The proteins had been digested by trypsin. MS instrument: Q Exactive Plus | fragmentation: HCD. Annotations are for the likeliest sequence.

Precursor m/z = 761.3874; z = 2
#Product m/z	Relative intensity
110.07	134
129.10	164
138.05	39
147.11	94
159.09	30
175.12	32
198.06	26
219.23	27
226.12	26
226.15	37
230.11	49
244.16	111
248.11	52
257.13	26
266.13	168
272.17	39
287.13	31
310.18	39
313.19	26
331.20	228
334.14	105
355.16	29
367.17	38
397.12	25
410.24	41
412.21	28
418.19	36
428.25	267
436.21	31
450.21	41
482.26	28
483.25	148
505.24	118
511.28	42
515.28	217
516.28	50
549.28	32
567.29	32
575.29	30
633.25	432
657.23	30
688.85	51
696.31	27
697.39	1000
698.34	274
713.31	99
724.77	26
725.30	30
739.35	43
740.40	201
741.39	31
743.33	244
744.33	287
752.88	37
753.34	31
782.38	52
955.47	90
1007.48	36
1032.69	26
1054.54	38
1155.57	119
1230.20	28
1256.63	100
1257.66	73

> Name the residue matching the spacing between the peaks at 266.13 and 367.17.
The gap comes to 101.04. The residue that fits is threonine (T), residue mass 101.05.

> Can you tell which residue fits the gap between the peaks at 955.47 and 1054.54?
Subtraction gives 99.07, which matches the residue mass of valine (V) (99.07).

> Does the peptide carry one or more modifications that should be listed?
The answer is no.

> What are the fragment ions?
y(1)+ = 147.11 | y(3)+ = 331.20 | y(5)+ = 515.28 | y(7)+ = 740.40 | y(9)+ = 955.47 | y(10)+ = 1054.54 | y(12)+ = 1256.63 | b(3)+ = 266.13 | b(4)+ = 367.17 | b(6)+ = 567.29 | b(8)+ = 782.38 | b(10)+ = 1007.48 | y(1)-H2O+ = 129.10 | y(3)-H2O+ = 313.19 | y(13)-NH3++ = 688.85 | b(3)-H2O+ = 248.11 | b(5)-H2O+ = 450.21 | b(6)-H2O+ = 549.28 | precursor-NH3++ = 752.88 | Imm-H = 110.07

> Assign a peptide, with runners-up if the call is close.
GAHTTVSQPQPSPSK
Conf.: 0.98
Competing matches: none

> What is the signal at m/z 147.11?
At m/z 147.11: y(1)+, corresponding to the last residue (K), charge 1+.